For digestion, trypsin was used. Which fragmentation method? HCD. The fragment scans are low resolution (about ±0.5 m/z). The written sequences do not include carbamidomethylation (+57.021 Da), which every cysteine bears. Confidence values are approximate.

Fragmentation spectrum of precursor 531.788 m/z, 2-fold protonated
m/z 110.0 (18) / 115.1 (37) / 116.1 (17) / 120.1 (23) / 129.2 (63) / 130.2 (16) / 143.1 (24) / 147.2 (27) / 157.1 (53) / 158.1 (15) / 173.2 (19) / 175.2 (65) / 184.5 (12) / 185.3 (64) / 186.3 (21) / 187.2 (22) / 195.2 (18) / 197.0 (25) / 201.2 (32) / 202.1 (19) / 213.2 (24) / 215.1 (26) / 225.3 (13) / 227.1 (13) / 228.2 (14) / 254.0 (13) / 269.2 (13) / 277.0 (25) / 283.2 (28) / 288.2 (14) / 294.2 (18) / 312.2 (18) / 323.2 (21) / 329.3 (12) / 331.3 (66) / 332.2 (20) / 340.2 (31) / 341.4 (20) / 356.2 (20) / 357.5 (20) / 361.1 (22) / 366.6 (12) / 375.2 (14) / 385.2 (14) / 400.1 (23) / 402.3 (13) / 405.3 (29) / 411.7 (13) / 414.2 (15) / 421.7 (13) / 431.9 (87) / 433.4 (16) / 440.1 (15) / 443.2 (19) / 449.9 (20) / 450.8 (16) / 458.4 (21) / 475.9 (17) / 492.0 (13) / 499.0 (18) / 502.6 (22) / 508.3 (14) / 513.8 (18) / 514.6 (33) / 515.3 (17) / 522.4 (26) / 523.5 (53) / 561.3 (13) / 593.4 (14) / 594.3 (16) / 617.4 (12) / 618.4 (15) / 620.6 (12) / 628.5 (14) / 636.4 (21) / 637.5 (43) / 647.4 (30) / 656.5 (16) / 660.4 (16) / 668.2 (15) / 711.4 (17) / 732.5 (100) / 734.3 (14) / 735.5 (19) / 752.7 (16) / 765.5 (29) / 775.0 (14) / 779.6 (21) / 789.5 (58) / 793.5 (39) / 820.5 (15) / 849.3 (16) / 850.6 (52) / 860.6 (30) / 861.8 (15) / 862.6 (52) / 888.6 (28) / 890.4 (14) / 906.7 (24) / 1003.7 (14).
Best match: RLAEFDGVR 0.99
Modifications: none
Share of listed intensity explained: 22%
Protein's organism: Deinococcus radiodurans
Observed mass: 1061.561 Da
Interpreted peaks: b6 at 732.5, y3 at 331.3, y1 at 175.2, a1 at 129.2, b7 at 789.5, y1-H2O at 157.1, y7 at 793.5, b8 at 888.6, y8 at 906.7, imm F at 120.1, y5 at 593.4, b5 at 617.4